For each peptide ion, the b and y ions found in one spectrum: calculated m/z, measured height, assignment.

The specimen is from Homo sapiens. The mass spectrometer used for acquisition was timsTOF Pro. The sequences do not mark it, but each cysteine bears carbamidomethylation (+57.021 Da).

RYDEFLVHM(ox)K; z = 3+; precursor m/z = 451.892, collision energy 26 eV
294.148[66%] "y2";320.172[17%] "b2";356.158[100%] "b5++";431.207[26%] "y3";435.199[27%] "b3";
462.235[83%] "b7++";530.276[46%] "y4";564.241[59%] "b4";711.310[65%] "b5";824.394[24%] "b6"

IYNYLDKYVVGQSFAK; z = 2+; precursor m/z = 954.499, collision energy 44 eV
277.155[66%] "b2";365.218[46%] "y3";391.198[69%] "b3";452.250[57%] "y4";554.261[49%] "b4";
580.309[46%] "y5";637.330[100%] "y6";667.345[38%] "b5";736.399[79%] "y7";782.372[50%] "b6";
835.467[10%] "y8";910.467[45%] "b7";998.531[22%] "y9";1073.530[10%] "b8";1126.625[19%] "y10";
1172.599[29%] "b9";1241.652[24%] "y11";1271.667[43%] "b10";1354.737[62%] "y12"

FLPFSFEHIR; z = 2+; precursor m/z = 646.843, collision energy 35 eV
261.160[24%] "b2";288.203[30%] "y2";425.262[40%] "y3";505.281[21%] "b4";554.305[61%] "y4";
592.313[7%] "b5";701.373[54%] "y5";788.405[67%] "y6";868.424[4%] "b7";935.473[51%] "y7";
1032.526[100%] "y8";1145.610[6%] "y9"

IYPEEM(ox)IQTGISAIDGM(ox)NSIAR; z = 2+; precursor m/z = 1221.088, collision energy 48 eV
359.240[76%] "y3";632.293[30%] "b5";707.350[100%] "y6";764.372[69%] "y7";779.328[80%] "b6";
879.399[27%] "y8";892.412[55%] "b7";992.483[54%] "y9";1020.471[39%] "b8";1063.520[60%] "y10";
1150.552[58%] "y11";1263.636[31%] "y12";1291.624[47%] "b11"

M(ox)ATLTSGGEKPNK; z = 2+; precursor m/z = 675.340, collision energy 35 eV
219.080[100%] "b2";320.127[57%] "b3";358.208[27%] "y3";486.303[44%] "y4";672.367[44%] "y6";
678.313[9%] "b7";729.389[36%] "y7";816.421[59%] "y8";917.469[35%] "y9";1030.553[21%] "y10";
1131.600[34%] "y11"

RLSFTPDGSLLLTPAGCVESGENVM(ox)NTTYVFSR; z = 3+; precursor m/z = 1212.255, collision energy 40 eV
409.214[15%] "b7++";409.219[100%] "y3";508.288[29%] "y4";605.341[18%] "b5";671.351[61%] "y5";
701.390[44%] "b13++";772.399[52%] "y6";813.946[34%] "b16++";874.442[45%] "b8";943.496[32%] "b18++";
961.474[39%] "b9";987.489[42%] "y8";1004.941[33%] "y17++";1033.451[55%] "y18++";1051.533[37%] "b20++";
1074.558[32%] "b10";1117.496[41%] "y20++";1134.525[27%] "y9";1168.020[16%] "y21++";1201.586[42%] "b23++";
1224.562[36%] "y22++";1233.593[14%] "y10";1251.121[60%] "b24++";1432.184[29%] "b27++";1613.773[50%] "b30++"

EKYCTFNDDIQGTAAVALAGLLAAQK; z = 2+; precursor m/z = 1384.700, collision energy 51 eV
346.208[25%] "y3";417.246[93%] "y4";530.330[19%] "y5";700.435[98%] "y7";771.472[100%] "y8";
829.355[60%] "b6";943.398[19%] "b7";955.594[84%] "y10";1054.662[56%] "y11"

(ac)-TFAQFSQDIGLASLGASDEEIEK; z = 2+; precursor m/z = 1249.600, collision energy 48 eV
276.155[70%] "y2";291.134[25%] "b2";362.171[19%] "b3";389.239[63%] "y3";490.230[100%] "b4";
518.282[58%] "y4";637.298[55%] "b5";647.325[19%] "y5";724.330[29%] "b6";762.352[25%] "y6";
849.384[62%] "y7";852.389[39%] "b7";920.421[9%] "y8";967.416[55%] "b8";977.442[52%] "y9";
1080.500[41%] "b9";1090.526[30%] "y10";1137.521[21%] "b10";1177.558[37%] "y11";1248.595[45%] "y12";
1250.605[73%] "b11";1321.642[57%] "b12";1361.679[22%] "y13";1418.701[10%] "y14";1531.785[19%] "y15";
1646.812[12%] "y16";1649.817[55%] "b16"

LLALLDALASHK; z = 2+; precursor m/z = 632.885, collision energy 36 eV
227.175[33%] "b2";284.172[26%] "y2";298.213[69%] "b3";371.204[19%] "y3";411.297[36%] "b4";
442.241[36%] "y4";555.325[43%] "y5";626.362[53%] "y6";710.445[20%] "b7";741.389[69%] "y7";
854.473[100%] "y8";967.557[33%] "y9";1038.594[43%] "y10"

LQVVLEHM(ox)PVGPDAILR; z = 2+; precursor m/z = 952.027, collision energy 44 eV
242.150[100%] "b2";288.203[57%] "y2";341.218[89%] "b3";401.287[20%] "y3";440.287[40%] "b4";
472.324[37%] "y4";553.371[47%] "b5";682.413[22%] "b6";684.404[9%] "y6";741.425[74%] "y7";
819.472[37%] "b7";840.494[30%] "y8";937.547[82%] "y9";966.508[27%] "b8";1084.582[38%] "y10";
1162.629[28%] "b10";1219.650[43%] "b11";1221.641[69%] "y11";1350.683[10%] "y12";1431.730[28%] "b13";
1463.767[35%] "y13";1502.767[9%] "b14"

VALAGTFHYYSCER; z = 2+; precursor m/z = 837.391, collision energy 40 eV
284.197[72%] "b3";304.162[13%] "y2";355.234[20%] "b4";412.255[25%] "b5";464.192[5%] "y3";
513.303[31%] "b6";551.224[100%] "y4";660.372[13%] "b7";714.288[83%] "y5";797.430[42%] "b8";
877.351[95%] "y6";960.494[31%] "b9";1014.410[36%] "y7";1123.557[16%] "b10";1161.478[17%] "y8";
1210.589[20%] "b11";1262.526[14%] "y9";1319.547[14%] "y10";1390.584[22%] "y11";1503.669[16%] "y12"

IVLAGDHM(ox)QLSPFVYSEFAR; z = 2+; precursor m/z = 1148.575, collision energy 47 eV
393.224[100%] "y3";569.329[13%] "b6";609.299[75%] "y5";706.388[38%] "b7";772.362[82%] "y6";
981.482[96%] "b9";1094.566[59%] "b10";1115.552[28%] "y9";1202.584[59%] "y10"

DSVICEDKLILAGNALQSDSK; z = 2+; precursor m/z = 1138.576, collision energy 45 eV
302.135[90%] "b3";415.219[100%] "b4";677.346[82%] "y6";919.448[13%] "y9";1103.569[58%] "y11";
1173.582[13%] "b10";1457.832[13%] "y14"